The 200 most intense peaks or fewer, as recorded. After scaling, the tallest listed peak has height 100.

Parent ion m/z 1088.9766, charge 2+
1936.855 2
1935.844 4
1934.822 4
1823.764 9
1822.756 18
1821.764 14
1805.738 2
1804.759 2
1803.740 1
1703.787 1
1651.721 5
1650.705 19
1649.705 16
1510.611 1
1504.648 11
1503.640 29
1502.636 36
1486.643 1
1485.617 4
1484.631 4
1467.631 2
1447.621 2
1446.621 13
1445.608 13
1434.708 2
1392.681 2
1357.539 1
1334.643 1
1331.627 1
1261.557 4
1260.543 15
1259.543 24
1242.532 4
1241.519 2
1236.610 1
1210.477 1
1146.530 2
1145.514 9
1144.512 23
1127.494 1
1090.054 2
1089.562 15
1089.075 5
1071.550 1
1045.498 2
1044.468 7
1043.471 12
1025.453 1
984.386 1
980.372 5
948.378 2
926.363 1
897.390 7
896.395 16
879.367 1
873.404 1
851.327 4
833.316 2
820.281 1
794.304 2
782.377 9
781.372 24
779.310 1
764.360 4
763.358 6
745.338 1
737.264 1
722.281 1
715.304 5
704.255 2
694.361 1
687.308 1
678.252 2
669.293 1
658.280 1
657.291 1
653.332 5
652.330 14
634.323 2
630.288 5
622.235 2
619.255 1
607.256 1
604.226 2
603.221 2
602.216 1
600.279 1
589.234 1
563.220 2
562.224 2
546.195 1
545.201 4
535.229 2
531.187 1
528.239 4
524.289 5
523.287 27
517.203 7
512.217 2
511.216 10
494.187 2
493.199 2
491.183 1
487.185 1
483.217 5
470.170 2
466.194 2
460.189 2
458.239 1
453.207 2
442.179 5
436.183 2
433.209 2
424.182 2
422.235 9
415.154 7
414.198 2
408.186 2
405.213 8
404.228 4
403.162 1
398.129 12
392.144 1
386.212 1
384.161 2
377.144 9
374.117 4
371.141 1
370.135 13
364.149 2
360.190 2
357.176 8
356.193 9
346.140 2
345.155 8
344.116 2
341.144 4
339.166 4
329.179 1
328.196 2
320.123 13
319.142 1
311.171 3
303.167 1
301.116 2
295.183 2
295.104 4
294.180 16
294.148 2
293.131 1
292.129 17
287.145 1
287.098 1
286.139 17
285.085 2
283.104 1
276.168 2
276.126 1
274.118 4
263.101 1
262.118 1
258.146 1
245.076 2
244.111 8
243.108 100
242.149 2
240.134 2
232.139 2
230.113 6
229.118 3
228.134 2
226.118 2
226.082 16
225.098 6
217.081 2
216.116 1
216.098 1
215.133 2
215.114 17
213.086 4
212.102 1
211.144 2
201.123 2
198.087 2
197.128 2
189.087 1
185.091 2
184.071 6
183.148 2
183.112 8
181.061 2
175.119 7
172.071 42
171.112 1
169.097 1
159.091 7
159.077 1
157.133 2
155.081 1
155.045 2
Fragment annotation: 294.180 is y2; 422.235 is y3; 523.287 is y4; 652.330 is y5; 781.372 is y6; 896.395 is y7; 1043.471 is y8; 1144.512 is y9; 1259.543 is y10; 1445.608 is y11; 1502.636 is y12; 1649.705 is y13; 1821.764 is y14; 1934.822 is y15; 172.071 is b2; 243.108 is b3; 356.193 is b4; 528.239 is b5; 276.168 is y2-H2O; 404.228 is y3-H2O; 405.213 is y3-NH3; 634.323 is y5-H2O; 763.358 is y6-H2O; 879.367 is y7-NH3; 1025.453 is y8-H2O; 1127.494 is y9-NH3; 1241.519 is y10-H2O; 1484.631 is y12-H2O; 1485.617 is y12-NH3; 1803.740 is y14-H2O; 155.045 is b2-NH3; 225.098 is b3-H2O; 226.082 is b3-NH3; 339.166 is b4-NH3; 511.216 is b5-NH3; 657.291 is b6-H2O; 658.280 is b6-NH3; 715.304 is b7-NH3; 215.114 is a3; 328.196 is a4; 189.087 is DT-CO internal; 212.102 is TQ-H2O internal; 217.081 is DT internal; 230.113 is TQ internal; 242.149 is GAI internal; 245.076 is DE internal; 258.146 is ID(cam)-CO internal; 263.101 is FD internal; 286.139 is ID(cam) internal; 292.129 is D(cam)F-CO internal; 320.123 is D(cam)F internal; 346.140 is DTF-H2O internal; 357.176 is AID(cam) internal; 364.149 is DTF internal; 374.117 is DEE internal; 377.144 is D(cam)FG internal; 392.144 is FDE internal; 403.162 is WDT internal; 414.198 is GAID(cam) internal; 433.209 is ID(cam)F internal; 563.220 is D(cam)FGW internal; 159.091 is imm(W); 216.116 is a3 13C; 244.111 is b3 13C; 293.131 is D(cam)F-CO internal 13C; 295.183 is y2 13C; 512.217 is b5-NH3 13C; 524.289 is y4 13C; 653.332 is y5 13C; 764.360 is y6-H2O 13C; 782.377 is y6 13C; 1044.468 is y8 13C; 1145.514 is y9 13C; 1260.543 is y10 13C; 1261.557 is y10 13C2; 1446.621 is y11 13C; 1447.621 is y11 13C2; 1503.640 is y12 13C; 1504.648 is y12 13C2; 1650.705 is y13 13C; 1651.721 is y13 13C2; 1804.759 is y14-H2O 13C; 1822.756 is y14 13C; 1823.764 is y14 13C2
Proposed sequence: NGAID(cam)FGWDTFDEETQFK
Posterior probability: 0.90
Mods: carbamidomethylation on D5
Monoisotopic mass: 2175.9385 Da
Precursor mass error: +0.1 ppm
Intensity explained: 73%
Bond coverage: 15 of 17
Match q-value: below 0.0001
Measured neutral mass: 2175.939 Da
Order not fixed by the main ion series: N1-G2, F17-K18

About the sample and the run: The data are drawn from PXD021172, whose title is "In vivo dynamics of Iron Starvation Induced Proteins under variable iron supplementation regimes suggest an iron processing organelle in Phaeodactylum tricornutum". Species sampled: Phaeodactylum tricornutum. The study follows the in vivo localisation of fluorescently tagged iron starvation induced proteins in the diatom Phaeodactylum tricornutum under different iron sources and iron status. A global proteomic analysis compared iron-deficient cells with iron-deficient cells exposed to the siderophore-analogue gallium-desferrichrome (Ga(III)-DFCH) to identify cellular responses to siderophores. Experimental condition: material: cells. Protease used: trypsin. MS instrument: Q Exactive Plus.